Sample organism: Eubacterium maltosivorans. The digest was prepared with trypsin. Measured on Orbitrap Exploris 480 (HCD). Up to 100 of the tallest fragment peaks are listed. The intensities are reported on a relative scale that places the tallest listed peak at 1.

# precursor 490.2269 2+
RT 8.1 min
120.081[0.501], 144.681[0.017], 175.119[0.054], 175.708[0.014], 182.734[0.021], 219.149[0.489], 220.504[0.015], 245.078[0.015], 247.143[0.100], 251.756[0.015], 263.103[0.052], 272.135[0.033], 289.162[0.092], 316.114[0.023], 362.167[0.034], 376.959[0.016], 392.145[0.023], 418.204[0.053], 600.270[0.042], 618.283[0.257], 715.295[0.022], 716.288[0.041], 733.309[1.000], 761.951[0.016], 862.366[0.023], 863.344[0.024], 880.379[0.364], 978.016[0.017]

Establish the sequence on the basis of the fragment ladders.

Precursor neutral mass is 978.439 Da (m/z 490.2269, charge state 2+).

y series, read from the C-terminus, beginning at water plus a proton (19.018):
y1 175.119: +156.101 = R
y2 289.162: +114.043 = N
y3 418.204: +129.042 = E
y5 618.283: +200.079 = a gap that fits A + E, or C + P (order open)
y6 733.309: +115.026 = D
y7 880.379: +147.070 = F
Remainder from the last y ion to MH+: 99.07 = V

The b series is read from the N-terminus and starts from a proton (1.007):
b2 247.143: +246.136 = a gap that fits F + V (order open)
b3 362.167: +115.024 = D

That gives VFD[200.079]ENR; these steps do not settle the rest.

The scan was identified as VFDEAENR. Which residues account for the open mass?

200.079: EA, 200.080 by calculation
Peptide mass: 978.441 Da (calculated).

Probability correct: 0.99
Peaks accounted for: imm(F) at 120.081, y1 at 175.119, a2 at 219.149, DE internal at 245.078, b2 at 247.143, FD internal at 263.103, y2-NH3 at 272.135, y2 at 289.162, DEA internal at 316.114, b3 at 362.167, FDE internal at 392.145, y3 at 418.204, y5-H2O at 600.270, y5 at 618.283, y6-H2O at 715.295, y6-NH3 at 716.288, y6 at 733.309, y7-H2O at 862.366, y7-NH3 at 863.344, y7 at 880.379